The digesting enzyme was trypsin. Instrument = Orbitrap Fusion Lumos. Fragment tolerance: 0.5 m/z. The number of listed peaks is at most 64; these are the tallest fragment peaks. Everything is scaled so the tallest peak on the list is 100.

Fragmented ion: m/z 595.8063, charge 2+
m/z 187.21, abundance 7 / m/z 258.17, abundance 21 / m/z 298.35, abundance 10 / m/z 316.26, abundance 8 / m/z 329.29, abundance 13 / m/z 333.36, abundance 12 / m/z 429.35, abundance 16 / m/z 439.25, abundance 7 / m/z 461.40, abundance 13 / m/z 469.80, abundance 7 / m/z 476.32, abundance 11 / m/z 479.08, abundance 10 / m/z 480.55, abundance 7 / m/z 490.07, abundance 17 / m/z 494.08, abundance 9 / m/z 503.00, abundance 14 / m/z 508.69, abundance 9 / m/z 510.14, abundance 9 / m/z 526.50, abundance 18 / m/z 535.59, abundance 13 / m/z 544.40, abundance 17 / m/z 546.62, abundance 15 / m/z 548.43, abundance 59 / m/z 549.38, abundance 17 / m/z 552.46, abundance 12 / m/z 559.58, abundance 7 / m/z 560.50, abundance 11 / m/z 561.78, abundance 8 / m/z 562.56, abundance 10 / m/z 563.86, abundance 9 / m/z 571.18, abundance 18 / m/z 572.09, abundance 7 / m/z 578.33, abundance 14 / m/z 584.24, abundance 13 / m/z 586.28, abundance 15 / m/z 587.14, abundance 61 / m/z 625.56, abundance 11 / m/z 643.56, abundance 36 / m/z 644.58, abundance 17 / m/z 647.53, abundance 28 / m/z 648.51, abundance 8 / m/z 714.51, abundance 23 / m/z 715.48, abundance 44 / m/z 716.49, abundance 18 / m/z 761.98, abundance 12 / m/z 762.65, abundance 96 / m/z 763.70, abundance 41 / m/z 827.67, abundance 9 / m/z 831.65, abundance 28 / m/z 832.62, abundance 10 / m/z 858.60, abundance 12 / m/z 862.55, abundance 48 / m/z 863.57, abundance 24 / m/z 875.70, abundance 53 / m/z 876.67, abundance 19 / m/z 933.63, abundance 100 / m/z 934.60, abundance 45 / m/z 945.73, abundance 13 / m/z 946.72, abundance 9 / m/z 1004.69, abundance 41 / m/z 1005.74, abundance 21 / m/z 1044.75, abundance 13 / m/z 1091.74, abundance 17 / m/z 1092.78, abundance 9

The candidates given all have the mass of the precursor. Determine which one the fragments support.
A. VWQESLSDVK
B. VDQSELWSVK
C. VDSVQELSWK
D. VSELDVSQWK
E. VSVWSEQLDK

The answer is D, VSELDVSQWK.

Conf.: high
Peaks accounted for: 187.21 b2, 298.35 b3-H2O, 316.26 b3, 333.36 y2, 429.35 b4, 461.40 y3, 503.00 y8++, 526.50 b5-H2O, 544.40 b5, 546.62 y9++, 548.43 y4, 549.38 y4 M+1, 587.14 precursor-H2O++, 625.56 b6-H2O, 643.56 b6, 644.58 b6 M+1, 647.53 y5, 648.51 y5 M+1, 762.65 y6, 763.70 y6 M+1, 858.60 b8, 875.70 y7, 876.67 y7 M+1, 1004.69 y8, 1005.74 y8 M+1, 1044.75 b9, 1091.74 y9, 1092.78 y9 M+1